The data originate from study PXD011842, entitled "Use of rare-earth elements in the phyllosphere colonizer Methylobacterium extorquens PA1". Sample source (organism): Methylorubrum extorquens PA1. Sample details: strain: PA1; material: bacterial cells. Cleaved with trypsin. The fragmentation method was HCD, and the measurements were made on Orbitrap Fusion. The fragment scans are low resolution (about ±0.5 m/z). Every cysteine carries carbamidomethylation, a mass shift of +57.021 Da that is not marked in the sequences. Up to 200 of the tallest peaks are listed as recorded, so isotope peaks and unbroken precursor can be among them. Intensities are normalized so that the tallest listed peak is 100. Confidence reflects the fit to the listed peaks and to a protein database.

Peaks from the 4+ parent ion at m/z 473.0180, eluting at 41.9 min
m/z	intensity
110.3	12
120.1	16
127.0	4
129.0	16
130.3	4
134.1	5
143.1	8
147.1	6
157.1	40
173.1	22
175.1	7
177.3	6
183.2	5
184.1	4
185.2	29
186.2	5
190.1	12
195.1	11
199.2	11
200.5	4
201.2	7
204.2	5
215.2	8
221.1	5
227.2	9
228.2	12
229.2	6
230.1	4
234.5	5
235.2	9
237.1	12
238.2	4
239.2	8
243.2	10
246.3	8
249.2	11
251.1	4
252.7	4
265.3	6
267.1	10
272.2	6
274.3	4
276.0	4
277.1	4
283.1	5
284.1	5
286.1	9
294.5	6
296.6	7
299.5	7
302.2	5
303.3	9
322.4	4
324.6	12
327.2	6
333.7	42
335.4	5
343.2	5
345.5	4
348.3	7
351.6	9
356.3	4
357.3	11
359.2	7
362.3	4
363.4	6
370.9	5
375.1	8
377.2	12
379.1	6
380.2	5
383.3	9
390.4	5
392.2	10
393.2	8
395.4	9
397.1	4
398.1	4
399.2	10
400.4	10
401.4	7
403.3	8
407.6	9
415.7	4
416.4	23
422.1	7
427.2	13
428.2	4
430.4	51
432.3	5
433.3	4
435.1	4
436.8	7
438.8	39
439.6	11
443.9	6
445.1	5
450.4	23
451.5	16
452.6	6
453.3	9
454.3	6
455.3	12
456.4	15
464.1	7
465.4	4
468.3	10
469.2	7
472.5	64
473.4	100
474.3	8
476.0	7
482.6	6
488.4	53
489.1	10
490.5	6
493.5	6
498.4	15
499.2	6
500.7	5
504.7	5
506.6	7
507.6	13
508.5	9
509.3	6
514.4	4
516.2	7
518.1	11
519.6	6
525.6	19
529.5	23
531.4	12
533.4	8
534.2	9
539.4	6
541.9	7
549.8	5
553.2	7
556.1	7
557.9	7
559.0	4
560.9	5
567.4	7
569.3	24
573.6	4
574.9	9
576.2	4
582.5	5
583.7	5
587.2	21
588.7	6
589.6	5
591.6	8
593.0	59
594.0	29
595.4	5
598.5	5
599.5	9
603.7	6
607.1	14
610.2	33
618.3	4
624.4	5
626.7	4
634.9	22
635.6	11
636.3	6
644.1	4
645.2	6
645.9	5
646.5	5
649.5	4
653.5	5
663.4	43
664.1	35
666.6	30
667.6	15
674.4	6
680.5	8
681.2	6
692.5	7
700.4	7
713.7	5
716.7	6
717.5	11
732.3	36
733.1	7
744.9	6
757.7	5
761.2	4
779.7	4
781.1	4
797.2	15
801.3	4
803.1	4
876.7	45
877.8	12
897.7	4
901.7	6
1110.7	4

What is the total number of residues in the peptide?
18 residues.

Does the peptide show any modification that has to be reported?
No, none.

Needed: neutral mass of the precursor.
The value is 1888.043 Da, the product of (m/z − 1.00728) and 4.

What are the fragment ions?
| m/z | ion |
|---|---|
| 246.3 | y2 |
| 416.4 | y4 |
| 529.5 | y5 |
| 666.6 | y6 |
| 779.7 | y7 |
| 390.4 | y7^2 |
| 876.7 | y8 |
| 634.9 | y12^2 |
| 663.4 | y13^2 |
| 732.3 | y14^2 |
| 488.4 | y14^3 |
| 569.3 | y16^3 |
| 593.0 | y17^3 |
| 185.2 | b2 |
| 1110.7 | b11 |
| 556.1 | b11^2 |
| 157.1 | a2 or y1-H2O |
| 438.8 | b9^2 or y8^2 |
| 507.6 | y9^2 or b10^2 |
| 110.3 | H immonium |
| 667.6 | y6 iso1 |
| 877.8 | y8 iso1 |

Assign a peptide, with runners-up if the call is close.
#1 IALEHGPSAHPLHLGLAR	almost certain

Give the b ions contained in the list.
b2 and b11.

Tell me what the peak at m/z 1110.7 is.
Peak at m/z 1110.7, assigned b11: the first 11 residues (IALEHGPSAHP), charge 1+.